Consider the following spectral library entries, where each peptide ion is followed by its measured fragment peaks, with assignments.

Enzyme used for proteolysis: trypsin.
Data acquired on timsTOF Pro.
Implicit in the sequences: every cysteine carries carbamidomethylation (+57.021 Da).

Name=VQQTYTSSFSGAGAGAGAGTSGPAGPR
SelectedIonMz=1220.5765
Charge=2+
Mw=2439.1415
#  m/z  rel. int.  Annotation
1  322.17  1
2  457.23  1  b4
3  476.21  1
4  497.28  1  y5
5  554.30  3  y6
6  602.30  2  b5-H2O
7  742.39  1  y8
8  799.40  2  y9
9  870.43  2  y10
10  878.41  1
11  927.46  5  y11
12  998.50  1  y12
13  1000.52  1
14  1024.46  3  b9-H2O
15  1055.51  4  y13
16  1107.01  2  y25++
17  1111.49  2  b10-H2O
18  1127.51  1
19  1130.50  1
20  1183.58  5  y15
21  1212.56  5
22  1214.07  2
23  1225.68  1
24  1228.09  1
25  1256.56  1
26  1257.57  1  b12
27  1313.66  1
28  1367.98  1
29  1370.64  1
30  1385.62  2  b14
31  1398.67  1  y18
32  1399.65  2
33  2084.93  3  y24
34  2403.07  5
35  2422.10  14
36  2440.13  100  precursor
37  2442.14  8
$$$$
ID confidence: confident

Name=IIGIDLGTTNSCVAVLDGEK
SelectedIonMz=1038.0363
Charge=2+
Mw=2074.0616
#  m/z  rel. int.  Annotation
1  448.21  2  y4
2  456.25  2
3  511.32  3
4  528.26  2
5  561.29  4  y5
6  567.27  2
7  569.34  3
8  595.30  3
9  597.40  2
10  625.39  10  b6
11  643.30  3
12  653.37  4
13  660.36  8  y6
14  672.34  3
15  682.41  3  b7
16  711.28  2
17  725.28  3
18  725.85  3  y14++
19  731.37  4
20  753.30  2
21  772.36  2
22  780.39  3
23  818.34  2
24  830.45  4  y8
25  841.49  2
26  850.49  3
27  860.39  2
28  862.34  2
29  866.49  2  b9-H2O
30  878.94  3
31  884.39  2
32  903.47  2
33  916.44  5  y18-NH3++
34  924.96  2  y18++
35  937.35  2
36  973.99  3
37  982.55  2
38  983.44  3
39  990.49  2  y9
40  998.55  3  b10
41  1007.00  3
42  1020.02  4
43  1021.52  3
44  1025.62  3
45  1029.04  2  precursor-H2O++
46  1030.53  9
47  1041.85  2
48  1077.52  9  y10
49  1117.52  3
50  1172.65  3
51  1191.57  2  y11
52  1292.62  8  y12
53  1299.01  2
54  1393.65  4  y13
55  1423.79  2
56  1434.68  2
57  1450.68  10  y14
58  1451.65  4
59  1515.79  2
60  1679.78  4
61  1849.88  14
62  2057.07  29
63  2073.06  6
64  2075.05  100
$$$$
ID confidence: confident